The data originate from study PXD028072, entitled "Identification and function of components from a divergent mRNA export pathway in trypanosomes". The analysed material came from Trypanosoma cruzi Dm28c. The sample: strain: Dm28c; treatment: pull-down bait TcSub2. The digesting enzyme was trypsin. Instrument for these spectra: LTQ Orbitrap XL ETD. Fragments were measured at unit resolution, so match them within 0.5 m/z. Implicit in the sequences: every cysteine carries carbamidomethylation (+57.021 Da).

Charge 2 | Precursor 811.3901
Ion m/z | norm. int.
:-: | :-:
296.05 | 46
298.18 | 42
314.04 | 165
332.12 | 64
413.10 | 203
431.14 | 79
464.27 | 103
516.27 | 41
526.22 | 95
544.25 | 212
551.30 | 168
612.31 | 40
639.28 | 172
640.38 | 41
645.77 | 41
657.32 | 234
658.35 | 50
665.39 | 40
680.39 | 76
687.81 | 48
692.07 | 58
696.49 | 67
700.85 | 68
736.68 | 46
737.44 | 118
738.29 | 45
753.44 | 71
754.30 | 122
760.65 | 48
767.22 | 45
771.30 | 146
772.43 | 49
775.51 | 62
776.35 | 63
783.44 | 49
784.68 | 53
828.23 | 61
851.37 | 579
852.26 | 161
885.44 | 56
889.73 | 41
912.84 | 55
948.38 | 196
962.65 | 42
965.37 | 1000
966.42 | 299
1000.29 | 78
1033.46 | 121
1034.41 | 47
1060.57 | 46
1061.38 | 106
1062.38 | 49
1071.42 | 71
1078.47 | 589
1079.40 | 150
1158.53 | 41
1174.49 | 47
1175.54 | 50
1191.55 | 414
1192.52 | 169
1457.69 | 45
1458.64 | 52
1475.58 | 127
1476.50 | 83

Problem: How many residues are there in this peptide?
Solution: 16 residues.

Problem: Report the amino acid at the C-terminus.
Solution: K = lysine.

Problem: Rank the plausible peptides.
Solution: DDTVLLNGGGESSMVK (secure, 99%)

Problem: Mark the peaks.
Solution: 314.04 b3-H2O, 332.12 b3, 413.10 b4-H2O, 431.14 b4, 464.27 y4, 516.27 a5, 526.22 b5-H2O, 544.25 b5, 551.30 y5, 639.28 b6-H2O, 640.38 b6-H2O 13C, 645.77 y13++, 657.32 b6, 658.35 b6 13C, 680.39 y6, 696.49 y14++, 737.44 y7, 738.29 y7 13C, 753.44 b7-H2O, 754.30 b7-NH3, 771.30 b7, 772.43 b7 13C, 776.35 y8-H2O, 851.37 y9, 852.26 y9 13C, 885.44 b9, 948.38 y10-NH3, 965.37 y10, 966.42 y10 13C, 1060.57 y11-H2O, 1061.38 y11-NH3, 1062.38 y11-NH3 13C, 1071.42 b11, 1078.47 y11, 1079.40 y11 13C, 1158.53 b12, 1174.49 y12-NH3, 1191.55 y12, 1192.52 y12 13C, 1457.69 b15-H2O, 1458.64 b15-NH3, 1475.58 b15, 1476.50 b15 13C

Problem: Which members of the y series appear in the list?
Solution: y4, y5, y6, y7, y9, y10, y11, y12, y13 and y14.

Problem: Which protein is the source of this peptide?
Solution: Chaperonin HSP60, mitochondrial (HSP60, Q95046), residues 338 to 353; it is shared, with other genes numbering 16.

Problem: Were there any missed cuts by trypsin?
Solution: It has none.